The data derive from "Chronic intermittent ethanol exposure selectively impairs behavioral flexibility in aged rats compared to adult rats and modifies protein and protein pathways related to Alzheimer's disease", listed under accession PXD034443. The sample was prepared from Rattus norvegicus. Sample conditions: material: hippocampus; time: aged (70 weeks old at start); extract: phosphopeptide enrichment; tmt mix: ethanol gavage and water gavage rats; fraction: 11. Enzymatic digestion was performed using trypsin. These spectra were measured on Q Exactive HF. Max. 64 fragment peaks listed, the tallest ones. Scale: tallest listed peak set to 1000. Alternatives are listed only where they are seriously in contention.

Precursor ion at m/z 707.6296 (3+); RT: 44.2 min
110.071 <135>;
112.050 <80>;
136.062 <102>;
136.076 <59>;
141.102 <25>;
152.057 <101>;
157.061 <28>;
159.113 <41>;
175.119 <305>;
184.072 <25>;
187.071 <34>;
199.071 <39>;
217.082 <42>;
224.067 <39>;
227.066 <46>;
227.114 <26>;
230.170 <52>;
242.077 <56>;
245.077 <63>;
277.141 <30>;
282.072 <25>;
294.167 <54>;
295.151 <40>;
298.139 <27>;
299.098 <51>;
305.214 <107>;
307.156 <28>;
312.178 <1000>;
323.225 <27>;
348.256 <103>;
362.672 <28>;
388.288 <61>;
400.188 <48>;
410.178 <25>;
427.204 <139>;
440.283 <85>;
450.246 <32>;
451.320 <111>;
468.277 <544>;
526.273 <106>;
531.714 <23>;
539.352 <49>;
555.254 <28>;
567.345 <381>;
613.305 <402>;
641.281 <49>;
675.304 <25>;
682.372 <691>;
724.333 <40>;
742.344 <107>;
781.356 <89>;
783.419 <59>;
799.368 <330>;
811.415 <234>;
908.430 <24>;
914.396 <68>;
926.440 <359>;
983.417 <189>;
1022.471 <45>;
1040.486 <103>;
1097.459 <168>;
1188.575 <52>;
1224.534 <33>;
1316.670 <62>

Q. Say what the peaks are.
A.
- 175.12: y1 +R
- 312.18: y2 +H
- 427.20: y3 +D
- 526.27: y4 +V
- 613.31: y5 +S
- 307.16: y5++
- 742.34: y6 +E
- 799.37: y7 +G
- 400.19: y7++
- 914.40: y8 +D
- 468.28: b1 +[+304.2071]-Y
- 567.35: b2 +V
- 682.37: b3 +D
- 811.42: b4 +E
- 926.44: b5 +D
- 1040.49: b6 +N
- 294.17: y2-H2O
- 295.15: y2-NH3
- 410.18: y3-NH3
- 724.33: y6-H2O
- 362.67: y6-H2O++
- 781.36: y7-H2O
- 983.42: y9-H3PO4
- 1097.46: y10-H3PO4
- 908.43: b5-H2O
- 1022.47: b6-H2O
- 1224.53: b8-H3PO4
- 440.28: a1
- 539.35: a2
- 783.42: a4
- 187.07: GE internal
- 199.07: ES-H2O internal
- 217.08: ES internal
- 227.07: DE-H2O internal
- 245.08: DE internal
- 110.07: Imm-H
- 136.08: Imm-Y
- 305.21: intact tag

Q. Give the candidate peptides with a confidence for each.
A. [+304.2071]-YVDEDNS[+79.9663]DGESVDHR 99%

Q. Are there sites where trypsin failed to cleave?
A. Zero.

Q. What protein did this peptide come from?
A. Protein KRI1 homolog (Kri1, A0A0G2JXS2), residues 132 to 146.